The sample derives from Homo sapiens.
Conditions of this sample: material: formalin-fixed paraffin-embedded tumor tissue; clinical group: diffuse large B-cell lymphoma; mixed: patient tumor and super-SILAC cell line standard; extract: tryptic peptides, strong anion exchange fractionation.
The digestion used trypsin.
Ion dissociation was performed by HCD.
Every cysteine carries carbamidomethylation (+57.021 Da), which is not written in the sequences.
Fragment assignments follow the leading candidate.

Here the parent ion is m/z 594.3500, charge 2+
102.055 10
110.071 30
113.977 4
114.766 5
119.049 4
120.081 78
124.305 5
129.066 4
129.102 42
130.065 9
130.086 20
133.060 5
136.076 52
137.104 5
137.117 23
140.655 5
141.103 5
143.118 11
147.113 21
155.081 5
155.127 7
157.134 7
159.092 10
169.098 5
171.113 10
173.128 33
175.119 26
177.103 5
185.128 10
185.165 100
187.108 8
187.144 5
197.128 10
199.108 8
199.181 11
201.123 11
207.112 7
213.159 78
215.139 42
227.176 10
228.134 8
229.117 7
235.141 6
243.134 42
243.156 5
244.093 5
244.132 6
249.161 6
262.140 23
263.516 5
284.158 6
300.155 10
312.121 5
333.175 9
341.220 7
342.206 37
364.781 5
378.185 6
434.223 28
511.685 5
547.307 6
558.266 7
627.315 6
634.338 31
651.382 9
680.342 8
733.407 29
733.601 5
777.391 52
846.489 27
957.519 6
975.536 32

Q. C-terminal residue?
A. It is lysine (K).

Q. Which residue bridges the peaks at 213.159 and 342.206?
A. gap=129.047; residue=glutamate (E); residue mass=129.043

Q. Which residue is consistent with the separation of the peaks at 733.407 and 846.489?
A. Difference 113.082, in line with leucine or isoleucine (L/I) (residue mass 113.084).

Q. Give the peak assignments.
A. 185.165 is a2, 213.159 is b2, 129.102 is y1-H2O, 342.206 is b3, 975.536 is y9, 634.338 is y6, 733.407 is y7, 434.223 is y4, 846.489 is y8, 262.140 is y2, 147.113 is y1, 130.086 is y1-NH3, 102.055 is Imm-E, 333.175 is y3, 547.307 is y5, 957.519 is y9-H2O

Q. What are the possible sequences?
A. {"VLELVSITAN[+0.9840]K": "secure"}

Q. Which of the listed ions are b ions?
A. b2 and b3.